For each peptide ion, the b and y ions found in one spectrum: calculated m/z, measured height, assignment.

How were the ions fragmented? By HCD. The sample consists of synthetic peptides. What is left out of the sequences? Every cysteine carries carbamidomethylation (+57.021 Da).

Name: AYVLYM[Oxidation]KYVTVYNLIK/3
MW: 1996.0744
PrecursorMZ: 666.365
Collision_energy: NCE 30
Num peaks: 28
147.113 13 y1
235.108 100 b2
260.197 10 y2
334.176 46 b3
373.281 8 y3
425.755 1 y7²⁺
447.260 7 b4
487.324 8 y4
524.762 1 b8²⁺
610.324 4 b5
620.869 6 y10²⁺
624.820 1 b10²⁺
650.387 39 y5
694.386 16 y11²⁺
749.456 23 y6
757.359 7 b6
775.918 34 y12²⁺
832.460 48 y13²⁺
850.503 87 y7
881.994 40 y14²⁺
885.454 12 b7
949.572 27 y8
963.526 3 y15²⁺
1048.517 14 b8
1112.635 24 y9
1147.586 4 b9
1240.730 10 y10
1248.633 1 b10

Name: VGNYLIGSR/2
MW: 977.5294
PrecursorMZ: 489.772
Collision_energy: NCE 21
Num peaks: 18
136.074 1 Y immonium
157.097 21 b2
175.119 4 y1
262.151 7 y2
271.140 37 b3
319.172 90 y3
354.706 2 y6²⁺
411.727 22 y7²⁺
432.257 100 y4
434.203 23 b4
440.238 3 y8²⁺
545.341 97 y5
547.287 29 b5
660.372 12 b6
708.404 44 y6
717.393 1 b7
822.447 32 y7
879.468 57 y8

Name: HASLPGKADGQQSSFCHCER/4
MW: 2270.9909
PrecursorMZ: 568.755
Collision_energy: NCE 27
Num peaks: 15
209.103 80 b2
381.716 20 b8²⁺
409.219 60 b4
439.230 40 b9²⁺
464.192 20 y3
563.294 40 b6
601.251 40 y4
621.934 100 y16³⁺
688.639 60 y18³⁺
698.280 60 y11²⁺
712.318 60 y19³⁺
755.794 60 y12²⁺
761.282 40 y5
791.312 100 y13²⁺
932.397 40 y16²⁺

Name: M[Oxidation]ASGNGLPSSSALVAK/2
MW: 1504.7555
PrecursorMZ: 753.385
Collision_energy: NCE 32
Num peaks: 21
147.113 11 y1
218.150 13 y2
219.080 38 b2
306.112 8 b3
317.218 9 y3
363.133 2 b4
430.248 2 y9²⁺
430.302 7 y4
477.176 3 b5
501.340 3 y5
534.198 6 b6
588.372 4 y6
647.282 5 b7
675.404 4 y7
762.436 5 y8
859.488 100 y9
972.572 5 y10
1029.594 12 y11
1143.637 5 y12
1200.658 6 y13
1287.690 7 y14

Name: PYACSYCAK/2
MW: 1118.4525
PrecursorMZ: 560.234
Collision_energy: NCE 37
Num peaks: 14
147.113 19 y1
218.150 19 y2
261.123 60 b2
332.160 21 b3
378.181 81 y3
394.657 3 y6²⁺
492.191 5 b4
541.244 38 y4
579.223 6 b5
628.276 43 y5
742.286 1 b6
788.307 54 y6
859.344 100 y7
1022.407 51 y8

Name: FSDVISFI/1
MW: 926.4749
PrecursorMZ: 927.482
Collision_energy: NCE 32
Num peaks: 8
132.102 1 y1
235.108 20 b2
279.170 11 y2
350.135 100 b3
366.202 3 y3
449.203 28 b4
562.287 4 b5
649.319 3 b6

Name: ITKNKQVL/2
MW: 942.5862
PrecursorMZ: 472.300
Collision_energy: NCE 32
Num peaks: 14
132.102 39 y1
215.139 51 b2
231.170 51 y2
357.219 31 b6²⁺
365.235 43 y6²⁺
406.753 29 b7²⁺
415.758 90 y7²⁺
487.324 15 y4
585.372 19 b5
601.367 51 y5
713.430 42 b6
729.462 86 y6
812.499 21 b7
830.509 100 y7